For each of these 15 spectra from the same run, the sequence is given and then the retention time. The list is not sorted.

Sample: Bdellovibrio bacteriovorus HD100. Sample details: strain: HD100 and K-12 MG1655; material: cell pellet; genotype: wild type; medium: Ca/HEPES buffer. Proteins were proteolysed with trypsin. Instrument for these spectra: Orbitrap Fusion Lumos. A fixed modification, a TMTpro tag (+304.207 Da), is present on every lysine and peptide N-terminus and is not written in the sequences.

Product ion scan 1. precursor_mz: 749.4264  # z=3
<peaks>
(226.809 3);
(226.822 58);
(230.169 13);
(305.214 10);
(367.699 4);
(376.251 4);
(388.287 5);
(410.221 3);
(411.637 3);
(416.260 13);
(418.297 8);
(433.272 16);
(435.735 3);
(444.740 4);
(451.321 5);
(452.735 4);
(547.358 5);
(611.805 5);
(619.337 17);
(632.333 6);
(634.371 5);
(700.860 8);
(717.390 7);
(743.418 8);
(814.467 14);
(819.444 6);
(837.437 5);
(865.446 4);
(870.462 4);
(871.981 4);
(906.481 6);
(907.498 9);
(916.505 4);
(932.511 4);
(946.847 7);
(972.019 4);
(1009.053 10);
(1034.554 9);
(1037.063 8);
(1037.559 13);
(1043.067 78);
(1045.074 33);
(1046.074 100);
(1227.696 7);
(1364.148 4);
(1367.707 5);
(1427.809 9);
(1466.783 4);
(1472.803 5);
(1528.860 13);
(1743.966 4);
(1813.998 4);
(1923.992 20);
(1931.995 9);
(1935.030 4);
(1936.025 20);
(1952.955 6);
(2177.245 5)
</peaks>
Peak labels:
  416.26 y4
  632.33 y6 +SE
  1227.70 y8 +YK
  1427.81 y10 +SI
  1528.86 y11 +T
  814.47 y12++ +V
  871.98 y13++ +D
  1814.00 y14 +A
  907.50 y14++
  433.27 b1 +Q
  619.34 b3 +AD
  819.44 b5 +VT
  906.48 b6 +S
  743.42 precursor-H2O+++
  305.21 cleaved tag
Matches:
* QADVTSIYKSELGAR (confidence 0.99)
RT: 63.5 min

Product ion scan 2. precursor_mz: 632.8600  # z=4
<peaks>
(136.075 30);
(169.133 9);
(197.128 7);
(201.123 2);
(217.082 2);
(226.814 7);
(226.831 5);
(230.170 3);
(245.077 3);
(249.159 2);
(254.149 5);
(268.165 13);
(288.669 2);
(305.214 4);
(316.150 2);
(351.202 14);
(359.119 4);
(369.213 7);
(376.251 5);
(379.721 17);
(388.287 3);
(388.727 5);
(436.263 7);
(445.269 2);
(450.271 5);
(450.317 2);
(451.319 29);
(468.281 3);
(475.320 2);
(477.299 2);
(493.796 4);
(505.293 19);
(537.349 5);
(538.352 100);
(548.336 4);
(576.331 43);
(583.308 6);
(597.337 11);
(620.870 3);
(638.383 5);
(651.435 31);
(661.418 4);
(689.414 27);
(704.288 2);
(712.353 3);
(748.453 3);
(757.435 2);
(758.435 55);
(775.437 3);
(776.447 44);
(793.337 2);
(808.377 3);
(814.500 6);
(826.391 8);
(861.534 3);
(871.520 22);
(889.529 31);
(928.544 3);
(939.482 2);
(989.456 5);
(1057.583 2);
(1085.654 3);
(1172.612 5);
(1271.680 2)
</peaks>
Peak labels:
  451.32 y1 +K
  538.35 y2 +S
  651.44 y3 +L
  814.50 y4 +Y
  928.54 y5 +N
  1057.58 y6 +E
  1172.61 y7 +D
  1271.68 y8 +V
  376.25 b1 +A
  505.29 b2 +E
  576.33 b3 +A
  689.41 b4 +L
  776.45 b5 +S
  889.53 b6 +L
  1085.65 b8 +PV
  758.44 b5-H2O
  871.52 b6-H2O
  477.30 a2
  548.34 a3
  661.42 a4
  748.45 a5
  861.53 a6
  169.13 internal-PV-CO
  197.13 internal-PV
  201.12 internal-LS
  217.08 internal-DE-CO
  245.08 internal-DE
  268.17 internal-PVA
  316.15 internal-TVD
  359.12 internal-DEN
  369.21 internal-PVAT
  468.28 internal-PVATV
  583.31 internal-PVATVD
  136.08 immonium Y
  305.21 cleaved tag
Matches:
* AEALSLPVATVDENYLSK (confidence 0.99)
RT: 84.3 min

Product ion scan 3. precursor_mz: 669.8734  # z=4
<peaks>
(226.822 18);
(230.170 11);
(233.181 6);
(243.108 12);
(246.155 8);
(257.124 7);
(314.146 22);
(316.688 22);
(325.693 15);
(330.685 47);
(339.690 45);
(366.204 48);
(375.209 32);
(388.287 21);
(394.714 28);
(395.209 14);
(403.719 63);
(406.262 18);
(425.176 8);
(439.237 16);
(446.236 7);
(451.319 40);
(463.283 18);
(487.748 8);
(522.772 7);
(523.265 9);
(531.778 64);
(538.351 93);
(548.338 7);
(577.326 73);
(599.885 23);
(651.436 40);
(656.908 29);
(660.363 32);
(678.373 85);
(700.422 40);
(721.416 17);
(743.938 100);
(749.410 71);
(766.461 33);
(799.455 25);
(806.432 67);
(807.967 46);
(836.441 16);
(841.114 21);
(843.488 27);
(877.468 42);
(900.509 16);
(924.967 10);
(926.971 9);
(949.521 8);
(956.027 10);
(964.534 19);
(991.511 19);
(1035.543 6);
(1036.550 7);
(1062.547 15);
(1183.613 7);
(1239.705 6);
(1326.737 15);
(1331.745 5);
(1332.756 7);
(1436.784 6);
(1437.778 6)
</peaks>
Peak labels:
  451.32 y1 +K
  538.35 y2 +S
  651.44 y3 +L
  766.46 y4 +D
  599.89 y5++ +K
  656.91 y6++ +N
  700.42 y7++ +S
  743.94 y8++ +S
  807.97 y9++ +Q
  843.49 y10++ +A
  900.51 y11++ +N
  964.53 y13++ +GA
  406.26 b1 +T
  463.28 b2 +G
  577.33 b3 +N
  678.37 b4 +T
  749.41 b5 +A
  806.43 b6 +G
  877.47 b7 +A
  991.51 b8 +N
  1062.55 b9 +A
  799.46 y9-NH3++
  660.36 b4-H2O
  721.42 a5
  243.11 internal-GAN
  257.12 internal-ANA
  314.15 internal-NAQ
  548.34 internal-KD
Matches:
* TGNTAGANAQSSNKDLSK (confidence 0.99)
RT: 41.6 min

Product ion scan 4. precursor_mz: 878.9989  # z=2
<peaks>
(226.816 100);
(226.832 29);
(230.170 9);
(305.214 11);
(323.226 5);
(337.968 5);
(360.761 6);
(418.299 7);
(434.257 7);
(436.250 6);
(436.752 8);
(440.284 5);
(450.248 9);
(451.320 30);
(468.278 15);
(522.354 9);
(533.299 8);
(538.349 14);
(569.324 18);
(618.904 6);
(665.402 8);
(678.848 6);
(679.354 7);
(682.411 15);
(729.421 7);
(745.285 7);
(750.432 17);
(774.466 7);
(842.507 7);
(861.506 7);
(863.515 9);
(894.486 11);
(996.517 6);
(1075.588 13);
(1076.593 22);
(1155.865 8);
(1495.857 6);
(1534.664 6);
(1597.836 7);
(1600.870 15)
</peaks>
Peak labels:
  451.32 y1 +K
  538.35 y2 +S
  750.43 y4 +PD
  863.52 y5 +L
  1075.59 y7 +PD
  468.28 b1 +Y
  569.32 b2 +T
  682.41 b3 +L
  894.49 b5 +PD
  440.28 a1
  305.21 cleaved tag
Matches:
* YTLPDLPDSK (confidence 0.99)
RT: 72.0 min

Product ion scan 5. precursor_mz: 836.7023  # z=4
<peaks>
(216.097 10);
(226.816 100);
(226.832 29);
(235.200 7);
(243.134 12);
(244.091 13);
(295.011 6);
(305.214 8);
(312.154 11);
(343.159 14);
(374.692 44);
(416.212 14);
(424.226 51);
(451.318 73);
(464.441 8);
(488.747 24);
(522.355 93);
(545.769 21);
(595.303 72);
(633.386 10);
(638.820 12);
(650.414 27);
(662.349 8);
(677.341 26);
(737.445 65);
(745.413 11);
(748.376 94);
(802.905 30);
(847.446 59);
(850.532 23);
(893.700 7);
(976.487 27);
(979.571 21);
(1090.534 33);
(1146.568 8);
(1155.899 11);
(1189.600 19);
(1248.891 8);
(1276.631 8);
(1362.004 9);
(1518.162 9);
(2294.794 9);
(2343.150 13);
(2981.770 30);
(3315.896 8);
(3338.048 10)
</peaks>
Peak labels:
  451.32 y1 +K
  522.36 y2 +A
  650.41 y3 +Q
  737.45 y4 +S
  850.53 y5 +L
  979.57 y6 +E
  677.34 b4
  748.38 b5 +A
  847.45 b6 +V
  976.49 b7 +E
  1090.53 b8 +N
  1189.60 b9 +V
  1276.63 b10 +S
  633.39 y3-NH3
  216.10 internal-SQ
  243.13 internal-LE
  244.09 internal-EN
  343.16 internal-VEN
  416.21 internal-SSQL
  305.21 cleaved tag
Matches:
* GGEEAVENVSSQLVTGGYGLLELSQAK (confidence 0.99)
RT: 90.3 min

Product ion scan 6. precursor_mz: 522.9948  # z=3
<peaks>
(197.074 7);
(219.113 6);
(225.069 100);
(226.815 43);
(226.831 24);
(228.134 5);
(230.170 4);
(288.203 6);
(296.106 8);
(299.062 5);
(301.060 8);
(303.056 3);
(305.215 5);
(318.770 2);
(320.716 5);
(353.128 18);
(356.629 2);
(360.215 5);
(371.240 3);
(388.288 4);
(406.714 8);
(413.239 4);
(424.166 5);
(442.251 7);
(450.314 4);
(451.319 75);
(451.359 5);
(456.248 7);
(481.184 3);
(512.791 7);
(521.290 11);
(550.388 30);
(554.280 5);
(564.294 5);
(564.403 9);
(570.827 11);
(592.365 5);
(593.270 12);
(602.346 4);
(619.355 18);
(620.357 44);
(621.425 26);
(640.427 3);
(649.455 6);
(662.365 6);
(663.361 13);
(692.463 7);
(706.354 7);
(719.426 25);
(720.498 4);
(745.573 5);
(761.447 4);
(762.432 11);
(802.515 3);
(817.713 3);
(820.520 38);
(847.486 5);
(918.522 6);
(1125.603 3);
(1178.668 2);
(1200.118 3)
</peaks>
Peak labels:
  451.32 y1 +K
  550.39 y2 +V
  649.46 y3 +V
  720.50 y4 +A
  521.29 b2 +ES
  620.36 b3 +V
  719.43 b4 +V
  847.49 b5 +Q
  918.52 b6 +A
  602.35 b3-H2O
  592.37 a3
  305.22 cleaved tag
Matches:
* ESVVQAVVK (confidence 0.99)
RT: 64.7 min

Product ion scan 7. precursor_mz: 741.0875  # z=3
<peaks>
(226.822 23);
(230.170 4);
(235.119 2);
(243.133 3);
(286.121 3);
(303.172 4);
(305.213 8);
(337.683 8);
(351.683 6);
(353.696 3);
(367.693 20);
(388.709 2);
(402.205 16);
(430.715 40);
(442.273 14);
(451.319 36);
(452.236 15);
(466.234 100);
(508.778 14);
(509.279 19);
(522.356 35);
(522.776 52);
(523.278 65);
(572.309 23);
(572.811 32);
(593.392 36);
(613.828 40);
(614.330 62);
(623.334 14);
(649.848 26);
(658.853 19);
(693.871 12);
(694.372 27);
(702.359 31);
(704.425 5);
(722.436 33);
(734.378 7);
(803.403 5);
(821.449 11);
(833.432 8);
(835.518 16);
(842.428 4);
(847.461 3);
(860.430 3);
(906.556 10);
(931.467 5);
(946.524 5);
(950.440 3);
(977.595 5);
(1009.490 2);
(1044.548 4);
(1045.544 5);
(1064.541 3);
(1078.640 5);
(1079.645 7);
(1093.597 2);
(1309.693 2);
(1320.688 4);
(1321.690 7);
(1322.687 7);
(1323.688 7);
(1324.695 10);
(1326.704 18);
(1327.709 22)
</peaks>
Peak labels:
  451.32 y1 +K
  522.36 y2 +A
  593.39 y3 +A
  722.44 y4 +E
  835.52 y5 +I
  906.56 y6 +A
  977.60 y7 +A
  1078.64 y8 +T
  337.68 b3++ +TMH
  803.40 b4 +E
  402.21 b4++
  860.43 b5 +G
  430.72 b5++
  931.47 b6 +A
  466.23 b6++
  1044.55 b7 +L
  522.78 b7++
  572.31 b8++ +V
  693.87 b11++ +TAA
  704.43 y4-H2O
  613.83 b9-H2O++
  243.13 internal-IE
  305.21 cleaved tag
  523.28 b7++ isotope
  1045.54 b7 isotope
Matches:
* TMHEGALVTAAIEAAK (confidence 0.99)
RT: 75.3 min

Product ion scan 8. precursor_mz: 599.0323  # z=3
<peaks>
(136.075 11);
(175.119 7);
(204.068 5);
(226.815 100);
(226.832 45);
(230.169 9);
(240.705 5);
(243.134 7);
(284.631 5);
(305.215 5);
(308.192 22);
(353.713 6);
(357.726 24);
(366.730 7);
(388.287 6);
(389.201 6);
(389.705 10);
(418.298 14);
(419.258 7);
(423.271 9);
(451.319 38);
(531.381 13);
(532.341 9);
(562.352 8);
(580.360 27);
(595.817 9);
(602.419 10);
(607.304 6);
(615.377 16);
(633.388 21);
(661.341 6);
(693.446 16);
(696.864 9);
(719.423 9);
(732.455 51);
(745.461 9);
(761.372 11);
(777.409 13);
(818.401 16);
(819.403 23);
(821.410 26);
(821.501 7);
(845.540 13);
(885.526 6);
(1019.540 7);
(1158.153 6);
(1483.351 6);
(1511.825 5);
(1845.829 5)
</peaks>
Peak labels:
  451.32 y1 +K
  580.36 y2 +E
  693.45 y3 +L
  821.50 y5 +GA
  419.26 b1 +N
  532.34 b2 +I
  633.39 b3 +T
  732.46 b4 +V
  845.54 b5 +I
  562.35 y2-H2O
  615.38 b3-H2O
  305.22 cleaved tag
Matches:
* NITVIEGALEK (confidence 0.99)
RT: 78.8 min

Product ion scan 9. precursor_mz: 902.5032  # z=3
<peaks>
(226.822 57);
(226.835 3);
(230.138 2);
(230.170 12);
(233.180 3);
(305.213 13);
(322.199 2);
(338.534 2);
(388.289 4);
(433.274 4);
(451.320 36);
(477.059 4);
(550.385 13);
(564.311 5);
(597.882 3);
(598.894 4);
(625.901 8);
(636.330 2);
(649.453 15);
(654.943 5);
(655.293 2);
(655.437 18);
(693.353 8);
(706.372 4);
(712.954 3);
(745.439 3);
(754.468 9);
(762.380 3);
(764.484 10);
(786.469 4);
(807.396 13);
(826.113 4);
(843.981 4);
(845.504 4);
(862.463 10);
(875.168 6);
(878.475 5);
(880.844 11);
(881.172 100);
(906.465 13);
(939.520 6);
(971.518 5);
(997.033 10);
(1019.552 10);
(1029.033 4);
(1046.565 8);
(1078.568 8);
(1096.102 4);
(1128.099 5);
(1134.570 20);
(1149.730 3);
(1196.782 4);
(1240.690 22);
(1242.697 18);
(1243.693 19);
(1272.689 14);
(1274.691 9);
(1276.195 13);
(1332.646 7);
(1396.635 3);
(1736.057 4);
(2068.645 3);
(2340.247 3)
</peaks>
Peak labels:
  451.32 y1 +K
  550.39 y2 +V
  649.45 y3 +V
  764.48 y4 +D
  1196.78 y5 +K
  598.89 y5++
  655.44 y6++ +L
  712.95 y7++ +D
  786.47 y8++ +M[Oxidation]
  843.98 y9++ +D
  433.27 b2 +GA
  564.31 b3 +M
  693.35 b4 +E
  807.40 b5 +N
  906.47 b6 +V
  1019.55 b7 +I
  1134.57 b8 +D
  1396.64 b10 +M[Oxidation]D
  971.52 b12++ +LK
  1029.03 b13++ +D
  1078.57 b14++ +V
  1128.10 b15++ +V
  754.47 y8-CH4SO++
  1332.65 b10-CH4SO
  878.48 a6
  881.17 precursor-CH4SO+++
  305.21 cleaved tag
Matches:
* GAMENVIDM[Oxidation]DLKDVVK (confidence 0.99)
RT: 84.6 min

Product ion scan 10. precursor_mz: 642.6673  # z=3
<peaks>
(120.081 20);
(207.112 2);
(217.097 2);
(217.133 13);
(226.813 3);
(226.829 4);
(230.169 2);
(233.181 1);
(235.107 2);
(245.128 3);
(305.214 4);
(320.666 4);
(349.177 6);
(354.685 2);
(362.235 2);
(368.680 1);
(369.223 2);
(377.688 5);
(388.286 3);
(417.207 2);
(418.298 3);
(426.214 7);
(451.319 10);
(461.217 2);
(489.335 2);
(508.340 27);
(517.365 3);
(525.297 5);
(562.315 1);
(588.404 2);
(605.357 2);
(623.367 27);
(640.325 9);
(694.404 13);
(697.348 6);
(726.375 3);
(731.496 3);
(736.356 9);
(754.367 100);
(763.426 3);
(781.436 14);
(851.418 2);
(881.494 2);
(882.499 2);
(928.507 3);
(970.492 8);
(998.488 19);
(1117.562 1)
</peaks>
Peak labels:
  451.32 y1 +K
  508.34 y2 +G
  623.37 y3 +D
  694.40 y4 +A
  781.44 y5 +S
  928.51 y6 +F
  362.24 b1 +G
  525.30 b2 +Y
  640.33 b3 +D
  697.35 b4 +G
  754.37 b5 +G
  851.42 b6 +P
  998.49 b7 +F
  605.36 y3-H2O
  763.43 y5-H2O
  736.36 b5-H2O
  726.38 a5
  970.49 a7
  207.11 internal-FS-CO
  217.10 internal-FS-H2O
  217.13 internal-PF-CO
  235.11 internal-FS
  245.13 internal-PF
  120.08 immonium F
  305.21 cleaved tag
Matches:
* GYDGGPFFSADGK (confidence 0.99)
RT: 70.4 min

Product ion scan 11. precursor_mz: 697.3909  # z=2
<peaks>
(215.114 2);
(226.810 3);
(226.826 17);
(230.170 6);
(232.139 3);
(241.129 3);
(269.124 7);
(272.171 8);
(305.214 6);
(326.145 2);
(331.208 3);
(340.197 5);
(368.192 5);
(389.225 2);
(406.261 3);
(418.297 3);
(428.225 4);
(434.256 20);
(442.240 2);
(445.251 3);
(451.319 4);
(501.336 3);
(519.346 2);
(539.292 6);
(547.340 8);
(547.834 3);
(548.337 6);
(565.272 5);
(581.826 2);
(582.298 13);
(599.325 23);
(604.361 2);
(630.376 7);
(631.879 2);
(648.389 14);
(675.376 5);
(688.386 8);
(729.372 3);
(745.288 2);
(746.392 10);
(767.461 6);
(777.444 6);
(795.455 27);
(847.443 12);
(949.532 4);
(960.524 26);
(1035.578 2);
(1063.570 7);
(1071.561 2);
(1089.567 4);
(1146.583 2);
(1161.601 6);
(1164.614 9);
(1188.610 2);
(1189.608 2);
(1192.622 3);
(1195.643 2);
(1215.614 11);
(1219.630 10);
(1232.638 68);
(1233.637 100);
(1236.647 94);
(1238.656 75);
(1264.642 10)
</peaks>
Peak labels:
  232.14 y2 +GR
  331.21 y3 +V
  445.25 y4 +N
  599.33 y6 +PG
  746.39 y7 +F
  847.44 y8 +T
  960.52 y9 +L
  434.26 b1 +E
  547.34 b2 +L
  648.39 b3 +T
  795.46 b4 +F
  949.53 b6 +PG
  1063.57 b7 +N
  215.11 y2-NH3
  428.23 y4-NH3
  582.30 y6-NH3
  729.37 y7-NH3
  630.38 b3-H2O
  777.44 b4-H2O
  406.26 a1
  519.35 a2
  767.46 a4
  1035.58 a7
  688.39 precursor-H2O++
  269.12 internal-PGN
  368.19 internal-PGNV
  305.21 cleaved tag
Matches:
* ELTFPGNVGR (confidence 0.99)
RT: 63.7 min

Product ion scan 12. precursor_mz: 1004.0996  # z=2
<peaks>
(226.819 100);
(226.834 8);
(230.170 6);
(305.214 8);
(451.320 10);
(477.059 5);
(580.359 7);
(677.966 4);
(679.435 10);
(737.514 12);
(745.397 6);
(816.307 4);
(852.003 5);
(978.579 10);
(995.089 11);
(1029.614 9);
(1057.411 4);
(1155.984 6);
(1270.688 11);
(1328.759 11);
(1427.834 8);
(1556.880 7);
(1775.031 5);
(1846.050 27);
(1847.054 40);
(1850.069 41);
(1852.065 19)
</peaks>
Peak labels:
  451.32 y1 +K
  580.36 y2 +E
  679.44 y3 +V
  978.58 y6 +GLE
  1270.69 y8 +YE
  737.51 b1 +K
  1029.61 b3 +YE
  1328.76 b6 +GLE
  1427.83 b7 +V
  1556.88 b8 +E
  995.09 precursor-H2O++
  305.21 cleaved tag
Matches:
* KYEGLEVEK (confidence 0.99)
RT: 57.8 min

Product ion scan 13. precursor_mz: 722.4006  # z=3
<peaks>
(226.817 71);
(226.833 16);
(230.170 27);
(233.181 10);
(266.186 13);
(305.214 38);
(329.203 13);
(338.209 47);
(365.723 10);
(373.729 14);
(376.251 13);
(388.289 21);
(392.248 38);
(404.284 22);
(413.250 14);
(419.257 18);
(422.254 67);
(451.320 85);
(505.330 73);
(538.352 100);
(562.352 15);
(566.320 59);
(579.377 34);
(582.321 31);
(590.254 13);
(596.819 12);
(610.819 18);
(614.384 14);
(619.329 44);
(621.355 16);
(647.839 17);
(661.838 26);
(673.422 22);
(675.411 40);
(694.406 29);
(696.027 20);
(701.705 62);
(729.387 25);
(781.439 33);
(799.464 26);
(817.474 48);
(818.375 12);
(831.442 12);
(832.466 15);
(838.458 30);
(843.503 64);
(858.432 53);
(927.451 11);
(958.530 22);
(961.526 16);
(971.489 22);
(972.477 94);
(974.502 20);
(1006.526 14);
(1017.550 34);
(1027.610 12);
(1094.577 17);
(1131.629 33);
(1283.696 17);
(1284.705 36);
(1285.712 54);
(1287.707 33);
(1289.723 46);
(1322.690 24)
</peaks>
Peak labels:
  451.32 y1 +K
  538.35 y2 +S
  675.41 y3 +H
  338.21 y3++
  373.73 y4++ +A
  843.50 y5 +P
  422.25 y5++
  958.53 y6 +D
  392.25 b1 +S
  505.33 b2 +I
  673.42 b4 +PA
  817.47 b6 +GS
  1094.58 b8 +YN
  1322.69 b10 +ID
  329.20 y3-H2O++
  413.25 y5-H2O++
  799.46 b6-H2O
  590.25 internal-PAGSYN
  305.21 cleaved tag
Matches:
* SIPAGSYNIDPAHSK (confidence 0.99)
RT: 56.0 min

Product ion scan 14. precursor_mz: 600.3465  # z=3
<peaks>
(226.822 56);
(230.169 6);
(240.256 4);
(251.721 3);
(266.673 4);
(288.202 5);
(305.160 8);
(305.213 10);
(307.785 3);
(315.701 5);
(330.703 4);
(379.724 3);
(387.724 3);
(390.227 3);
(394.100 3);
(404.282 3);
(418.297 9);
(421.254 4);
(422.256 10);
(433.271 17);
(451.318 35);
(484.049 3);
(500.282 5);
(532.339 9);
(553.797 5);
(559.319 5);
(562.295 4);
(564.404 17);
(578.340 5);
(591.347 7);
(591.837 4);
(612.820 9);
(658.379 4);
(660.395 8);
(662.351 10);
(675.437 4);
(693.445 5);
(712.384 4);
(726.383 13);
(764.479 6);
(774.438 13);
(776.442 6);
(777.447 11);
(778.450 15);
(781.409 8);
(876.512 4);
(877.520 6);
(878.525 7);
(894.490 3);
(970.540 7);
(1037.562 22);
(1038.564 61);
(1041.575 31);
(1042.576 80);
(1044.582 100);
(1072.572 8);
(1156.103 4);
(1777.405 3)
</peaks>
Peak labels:
  451.32 y1 +K
  564.40 y2 +I
  693.45 y3 +E
  764.48 y4 +A
  878.53 y5 +N
  433.27 b1 +Q
  532.34 b2 +V
  660.40 b3 +Q
  774.44 b4 +N
  675.44 y3-H2O
  305.21 cleaved tag
Matches:
* QVQNFNAEIK (confidence 0.99)
RT: 59.1 min

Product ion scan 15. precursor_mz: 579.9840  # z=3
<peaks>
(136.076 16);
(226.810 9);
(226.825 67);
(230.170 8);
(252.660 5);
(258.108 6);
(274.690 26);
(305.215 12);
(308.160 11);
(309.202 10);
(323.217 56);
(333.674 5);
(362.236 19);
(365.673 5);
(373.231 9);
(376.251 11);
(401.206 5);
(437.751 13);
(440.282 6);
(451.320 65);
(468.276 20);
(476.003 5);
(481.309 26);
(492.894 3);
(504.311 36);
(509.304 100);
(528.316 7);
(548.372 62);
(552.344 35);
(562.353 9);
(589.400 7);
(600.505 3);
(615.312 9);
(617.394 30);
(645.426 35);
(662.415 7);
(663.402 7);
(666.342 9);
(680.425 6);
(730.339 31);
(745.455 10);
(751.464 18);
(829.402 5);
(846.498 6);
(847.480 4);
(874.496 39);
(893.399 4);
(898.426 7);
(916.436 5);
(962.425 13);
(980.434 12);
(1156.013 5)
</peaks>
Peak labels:
  451.32 y1 +K
  548.37 y2 +P
  274.69 y2++
  645.43 y3 +P
  323.22 y3++
  468.28 b1 +Y
  615.31 b2 +M[Oxidation]
  730.34 b3 +D
  893.40 b4 +Y
  980.43 b5 +S
  666.34 b3-CH4SO
  829.40 b4-CH4SO
  916.44 b5-CH4SO
  962.43 b5-H2O
  440.28 a1
  136.08 immonium Y
  305.22 cleaved tag
Matches:
* YM[Oxidation]DYSLPPK (confidence 0.99)
Probable second peptide in the scan: AQLQEIAQTK/3 at m/z 580.02, with b2 504.31, b3 617.39, y3 680.43, b4 745.46, y4 751.46, b5 874.50
RT: 61.4 min